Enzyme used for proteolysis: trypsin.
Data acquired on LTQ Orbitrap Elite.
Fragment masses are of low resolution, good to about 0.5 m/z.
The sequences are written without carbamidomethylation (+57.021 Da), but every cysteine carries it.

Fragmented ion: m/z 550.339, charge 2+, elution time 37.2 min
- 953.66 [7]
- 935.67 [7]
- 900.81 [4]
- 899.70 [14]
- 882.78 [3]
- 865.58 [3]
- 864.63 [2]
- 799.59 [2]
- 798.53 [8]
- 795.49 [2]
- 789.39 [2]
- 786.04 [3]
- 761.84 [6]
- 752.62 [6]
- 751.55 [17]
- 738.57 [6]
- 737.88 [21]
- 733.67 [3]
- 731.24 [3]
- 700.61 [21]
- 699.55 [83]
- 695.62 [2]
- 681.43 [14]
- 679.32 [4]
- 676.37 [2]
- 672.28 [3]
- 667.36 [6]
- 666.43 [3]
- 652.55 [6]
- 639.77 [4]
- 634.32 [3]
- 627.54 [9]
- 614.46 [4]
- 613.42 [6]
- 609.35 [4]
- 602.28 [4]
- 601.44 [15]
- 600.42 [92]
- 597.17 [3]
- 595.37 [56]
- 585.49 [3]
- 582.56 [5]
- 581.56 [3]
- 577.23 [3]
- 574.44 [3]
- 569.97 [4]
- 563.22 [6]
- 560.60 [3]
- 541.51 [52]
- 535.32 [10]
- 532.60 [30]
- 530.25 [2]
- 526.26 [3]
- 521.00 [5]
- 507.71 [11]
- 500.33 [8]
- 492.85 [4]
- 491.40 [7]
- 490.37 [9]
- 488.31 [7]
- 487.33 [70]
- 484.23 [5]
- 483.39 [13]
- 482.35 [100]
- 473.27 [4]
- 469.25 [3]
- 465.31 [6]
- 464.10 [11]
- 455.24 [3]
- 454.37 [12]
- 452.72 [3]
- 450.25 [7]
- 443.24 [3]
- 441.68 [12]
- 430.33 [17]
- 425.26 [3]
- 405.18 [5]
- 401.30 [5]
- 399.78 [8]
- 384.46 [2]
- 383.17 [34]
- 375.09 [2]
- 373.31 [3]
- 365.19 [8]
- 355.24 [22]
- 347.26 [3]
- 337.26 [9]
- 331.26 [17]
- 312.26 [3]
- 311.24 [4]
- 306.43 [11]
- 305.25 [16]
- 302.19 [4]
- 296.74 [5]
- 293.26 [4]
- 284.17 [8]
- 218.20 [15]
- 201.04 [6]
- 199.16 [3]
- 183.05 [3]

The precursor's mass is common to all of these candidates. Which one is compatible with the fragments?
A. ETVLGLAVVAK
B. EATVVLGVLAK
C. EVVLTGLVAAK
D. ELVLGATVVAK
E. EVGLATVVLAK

Answer: B
Count the b and y ions that match: 8 for A, 17 for B, 4 for C, 4 for D and 5 for E.

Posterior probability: 0.99
Interpreted peaks: 183.05 [b2-18], 218.20 [y2], 284.17 [b3-18], 302.19 [b3], 331.26 [y3], 373.31 [a4], 383.17 [b4-18], 401.30 [b4], 430.33 [y4], 482.35 [b5-18], 483.39 [b5-18 M+1], 487.33 [y5], 488.31 [y5 M+1], 500.33 [b5], 541.51 [parent-18^2], 595.37 [b6-18], 600.42 [y6], 601.44 [y6 M+1], 613.42 [b6], 699.55 [y7], 700.61 [y7 M+1], 751.55 [b8-18], 752.62 [b8-18 M+1], 798.53 [y8], 799.59 [y8 M+1], 864.63 [b9-18], 899.70 [y9], 900.81 [y9 M+1], 935.67 [b10-18]